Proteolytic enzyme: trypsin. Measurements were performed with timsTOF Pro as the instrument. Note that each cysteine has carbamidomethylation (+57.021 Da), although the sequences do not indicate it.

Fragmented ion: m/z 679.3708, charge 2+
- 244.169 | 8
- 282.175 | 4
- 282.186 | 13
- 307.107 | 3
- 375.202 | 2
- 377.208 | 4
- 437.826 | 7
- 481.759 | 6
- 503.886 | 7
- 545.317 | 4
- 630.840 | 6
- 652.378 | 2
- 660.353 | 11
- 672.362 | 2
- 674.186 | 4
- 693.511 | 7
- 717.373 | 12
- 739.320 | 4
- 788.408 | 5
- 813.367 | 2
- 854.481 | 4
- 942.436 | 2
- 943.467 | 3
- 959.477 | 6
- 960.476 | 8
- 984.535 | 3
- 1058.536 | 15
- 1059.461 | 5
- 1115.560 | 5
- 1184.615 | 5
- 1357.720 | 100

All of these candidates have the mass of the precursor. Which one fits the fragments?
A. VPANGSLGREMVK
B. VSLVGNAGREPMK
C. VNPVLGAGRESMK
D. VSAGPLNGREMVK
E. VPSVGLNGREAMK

Final answer: B, VSLVGNAGREPMK. For the b and y ions, the match counts are 0 for A, 7 for B, 0 for C, 0 for D and 0 for E.

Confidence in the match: 90%
Labelled peaks: 375.20 (y3 +PMK), 660.35 (y5 +RE), 717.37 (y6 +G), 788.41 (y7 +A), 959.48 (y9 +GN), 1058.54 (y10 +V), 854.48 (b9), 942.44 (y9-NH3), 282.19 (b3-H2O), 1357.72 (prec)